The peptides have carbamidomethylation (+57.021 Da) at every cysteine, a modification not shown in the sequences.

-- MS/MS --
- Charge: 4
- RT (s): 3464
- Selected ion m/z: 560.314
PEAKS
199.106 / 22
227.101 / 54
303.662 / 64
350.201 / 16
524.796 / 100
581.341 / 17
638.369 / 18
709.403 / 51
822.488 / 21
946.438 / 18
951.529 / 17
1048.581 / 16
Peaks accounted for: 581.341 is y5; 638.369 is y6; 709.403 is y7; 822.488 is y8; 951.529 is y9; 1048.581 is y10; 524.796 is y10++; 350.201 is y10+++; 199.106 is int(PE-CO); 227.101 is int(PE)
Best candidate: NVDHILNGTLLPEIAGHVLGR [90%]
Formula: C99H164N30O29
Calculated mass: 2237.2280 Da
Share of listed intensity explained: 80%
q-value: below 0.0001
Precursor neutral mass: 2237.227 Da
Order not shown by the fragments: N1-L11, H17-R21

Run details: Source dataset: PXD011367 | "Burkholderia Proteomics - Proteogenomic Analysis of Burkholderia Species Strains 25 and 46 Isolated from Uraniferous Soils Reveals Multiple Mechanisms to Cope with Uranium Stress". This one is from Burkholderia sp. H5.7(2011). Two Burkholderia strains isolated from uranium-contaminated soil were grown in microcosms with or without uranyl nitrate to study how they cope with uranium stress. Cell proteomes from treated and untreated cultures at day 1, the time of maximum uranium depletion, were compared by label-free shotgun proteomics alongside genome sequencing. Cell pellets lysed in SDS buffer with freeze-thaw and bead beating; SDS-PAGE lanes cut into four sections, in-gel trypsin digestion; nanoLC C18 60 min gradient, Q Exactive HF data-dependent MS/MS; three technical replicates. Sample conditions: strain: SRS-46; genome: SAMN08567954; material: cells; treatment: uranyl nitrate; dose: 1000 µM uranium; time: 1 day; medium: 4 M medium with 0.04% yeast extract. The digest was prepared with trypsin.